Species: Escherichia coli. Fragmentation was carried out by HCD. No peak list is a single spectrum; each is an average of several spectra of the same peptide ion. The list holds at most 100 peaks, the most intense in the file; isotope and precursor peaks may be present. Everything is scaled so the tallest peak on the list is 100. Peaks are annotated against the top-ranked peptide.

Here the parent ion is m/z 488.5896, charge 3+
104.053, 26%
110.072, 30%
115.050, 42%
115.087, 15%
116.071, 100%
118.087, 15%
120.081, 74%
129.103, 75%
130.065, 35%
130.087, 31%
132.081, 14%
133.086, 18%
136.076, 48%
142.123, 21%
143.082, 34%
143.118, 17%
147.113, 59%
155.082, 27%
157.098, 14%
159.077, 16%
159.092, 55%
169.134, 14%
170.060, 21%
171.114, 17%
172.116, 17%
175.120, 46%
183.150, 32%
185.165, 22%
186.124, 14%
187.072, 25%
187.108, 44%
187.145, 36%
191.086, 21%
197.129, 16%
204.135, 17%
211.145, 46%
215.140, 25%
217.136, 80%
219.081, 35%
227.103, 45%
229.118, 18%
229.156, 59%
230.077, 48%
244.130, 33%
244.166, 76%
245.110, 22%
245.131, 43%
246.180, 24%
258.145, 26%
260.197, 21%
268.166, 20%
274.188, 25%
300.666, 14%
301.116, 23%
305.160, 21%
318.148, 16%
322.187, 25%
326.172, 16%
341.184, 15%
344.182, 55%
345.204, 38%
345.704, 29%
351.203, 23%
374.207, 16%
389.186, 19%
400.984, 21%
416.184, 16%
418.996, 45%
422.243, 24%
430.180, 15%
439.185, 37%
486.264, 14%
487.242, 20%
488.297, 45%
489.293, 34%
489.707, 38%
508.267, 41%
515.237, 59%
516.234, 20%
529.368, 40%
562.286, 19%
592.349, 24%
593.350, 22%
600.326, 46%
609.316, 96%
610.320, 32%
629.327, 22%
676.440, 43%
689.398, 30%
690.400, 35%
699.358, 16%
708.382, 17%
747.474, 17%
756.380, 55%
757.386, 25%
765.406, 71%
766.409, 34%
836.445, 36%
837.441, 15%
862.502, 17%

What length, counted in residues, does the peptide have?
Residues: 12.

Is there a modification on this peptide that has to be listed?
No.

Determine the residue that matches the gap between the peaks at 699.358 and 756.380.
The residue mass of glycine (G) is 57.021, which matches the gap of 57.022.

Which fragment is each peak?
m/z 175.120: y1 +R
m/z 322.187: y2 +F
m/z 508.267: y3 +W
m/z 609.316: y4 +T
m/z 305.160: y4 2+
m/z 708.382: y5 +V
m/z 765.406: y6 +G
m/z 836.445: y7 +A
m/z 515.237: b4
m/z 699.358: b6 +LA
m/z 756.380: b7 +G
m/z 487.242: a4
m/z 258.145: internal-GVT
m/z 120.081: imm F
m/z 159.092: imm W
m/z 516.234: b4 isotope
m/z 610.320: y4 isotope
m/z 757.386: b7 isotope
m/z 766.409: y6 isotope
m/z 837.441: y7 isotope

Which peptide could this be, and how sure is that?
RDGWLAGVTWFR, probability 0.99

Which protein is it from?
Ferrienterobactin receptor (fepA, P05825), residues 540 to 551.

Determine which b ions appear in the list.
b4, b6 and b7.

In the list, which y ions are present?
y1, y2, y3, y4, y5, y6 and y7.